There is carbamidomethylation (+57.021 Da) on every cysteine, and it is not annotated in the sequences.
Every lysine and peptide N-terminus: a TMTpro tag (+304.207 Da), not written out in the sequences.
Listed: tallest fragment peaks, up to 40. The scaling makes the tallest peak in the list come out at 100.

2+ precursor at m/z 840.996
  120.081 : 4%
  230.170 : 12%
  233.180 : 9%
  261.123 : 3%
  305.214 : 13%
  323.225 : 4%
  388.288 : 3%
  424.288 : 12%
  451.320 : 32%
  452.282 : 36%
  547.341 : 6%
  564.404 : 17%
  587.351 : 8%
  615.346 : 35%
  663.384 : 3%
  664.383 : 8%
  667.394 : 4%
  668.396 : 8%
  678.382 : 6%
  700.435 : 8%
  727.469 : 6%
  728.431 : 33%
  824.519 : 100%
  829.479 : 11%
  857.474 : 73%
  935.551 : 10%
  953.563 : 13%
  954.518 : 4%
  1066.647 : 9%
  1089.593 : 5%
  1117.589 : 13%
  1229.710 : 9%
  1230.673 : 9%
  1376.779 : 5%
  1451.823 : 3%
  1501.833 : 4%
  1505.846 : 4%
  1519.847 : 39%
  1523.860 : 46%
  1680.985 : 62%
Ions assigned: 120.081 Imm-F, 261.123 internal PY, 305.214 intact tag, 424.288 a1, 451.320 y1, 452.282 b1, 564.404 y2, 587.351 a2, 615.346 b2, 700.435 a3, 727.469 y3, 728.431 b3, 824.519 y4, 829.479 a4, 857.474 b4, 935.551 y5-18, 953.563 y5, 954.518 b5, 1066.647 y6, 1089.593 a6, 1117.589 b6, 1229.710 y7, 1230.673 b7, 1680.985 parent
ID: FYLEPYLK
Reliability: firm, 99%
Formula: C71[13C]14H127N11[15N]4O19; Calculated monoisotopic mass: 1679.9784 Da; Explained intensity: 76%; Backbone bonds with an ion: 7 of 7; Neutral mass: 1679.977 Da

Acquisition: Species sampled: Rattus norvegicus. Proteins were subjected to digestion with trypsin. The peptides were measured on Q Exactive HF.